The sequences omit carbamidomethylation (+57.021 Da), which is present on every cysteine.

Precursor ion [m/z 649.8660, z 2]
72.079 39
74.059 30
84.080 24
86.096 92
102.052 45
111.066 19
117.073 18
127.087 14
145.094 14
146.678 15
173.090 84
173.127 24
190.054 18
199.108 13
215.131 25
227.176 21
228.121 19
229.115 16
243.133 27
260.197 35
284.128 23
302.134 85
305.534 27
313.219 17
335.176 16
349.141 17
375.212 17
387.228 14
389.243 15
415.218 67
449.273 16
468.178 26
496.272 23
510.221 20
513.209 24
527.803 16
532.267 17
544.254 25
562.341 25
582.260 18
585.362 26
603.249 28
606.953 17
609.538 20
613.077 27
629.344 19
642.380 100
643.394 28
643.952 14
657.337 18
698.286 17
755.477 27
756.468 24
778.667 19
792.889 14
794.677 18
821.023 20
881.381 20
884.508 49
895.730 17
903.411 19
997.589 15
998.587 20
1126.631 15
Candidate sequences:
1) TAEIELGPLDLK (confidence 99%)
PTMs: none
Calculated mass: 1297.7129 Da
Residues the ladder does not order: T1-A2, P8-D10, L11-K12
Fragment assignments: 642.380 y6, 86.096 imm L/I, 302.134 b3, 173.090 b2, 415.218 b4, 884.508 y8, 260.197 y2, 74.059 a1, 755.477 y7, 243.133 internal EI, 585.362 y5, 544.254 b5, 84.080 imm K-NH3, 284.128 b3-H2O, 629.344 a6, 657.337 b6, 997.589 y9, 1126.631 y10, 145.094 a2

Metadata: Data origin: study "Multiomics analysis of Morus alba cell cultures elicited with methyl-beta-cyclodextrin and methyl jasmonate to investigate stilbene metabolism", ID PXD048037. Species: Morus alba. Sample conditions: material: suspension culture cells; extract: total protein, phenol extraction, tryptic digest; time: 24 h. Protease for the digest: trypsin. MS instrument: 6550 iFunnel Q-TOF LC/MS | fragmentation: CID.